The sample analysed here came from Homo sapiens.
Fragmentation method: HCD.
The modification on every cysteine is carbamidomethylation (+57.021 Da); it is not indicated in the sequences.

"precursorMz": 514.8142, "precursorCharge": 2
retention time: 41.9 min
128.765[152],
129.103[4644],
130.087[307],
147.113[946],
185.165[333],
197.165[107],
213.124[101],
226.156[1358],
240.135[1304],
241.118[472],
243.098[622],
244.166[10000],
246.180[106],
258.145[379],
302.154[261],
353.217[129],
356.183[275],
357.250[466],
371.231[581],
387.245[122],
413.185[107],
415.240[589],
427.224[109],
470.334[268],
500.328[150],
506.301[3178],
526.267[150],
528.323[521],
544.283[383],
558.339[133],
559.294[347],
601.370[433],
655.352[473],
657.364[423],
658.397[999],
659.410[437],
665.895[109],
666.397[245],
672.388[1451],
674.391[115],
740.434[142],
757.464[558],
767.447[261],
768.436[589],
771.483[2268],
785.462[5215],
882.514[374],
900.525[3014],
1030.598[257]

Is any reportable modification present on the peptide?
No.

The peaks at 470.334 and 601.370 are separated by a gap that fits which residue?
gap=131.036; residue=methionine (M); residue mass=131.040

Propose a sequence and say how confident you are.
- KELGMLIPK - very high, 99%

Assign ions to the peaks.
129.103 y1-H2O
130.087 y1-NH3
147.113 y1
226.156 y2-H2O
240.135 b2-H2O
241.118 b2-NH3
244.166 y2
258.145 b2
302.154 internal LGM
353.217 b3-H2O
357.250 y3
371.231 b3
415.240 internal LGML
470.334 y4
506.301 precursor-NH3(2+)
559.294 b5
601.370 y5
655.352 b6-NH3
658.397 y6
757.464 a7
767.447 b7-H2O
768.436 b7-NH3
771.483 y7
785.462 b7
882.514 b8
900.525 y8

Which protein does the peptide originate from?
Transcription factor EB (TFEB, P19484), residues 256 to 264.

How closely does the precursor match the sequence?
theoretical_mz=514.8123; error=+3.7 ppm.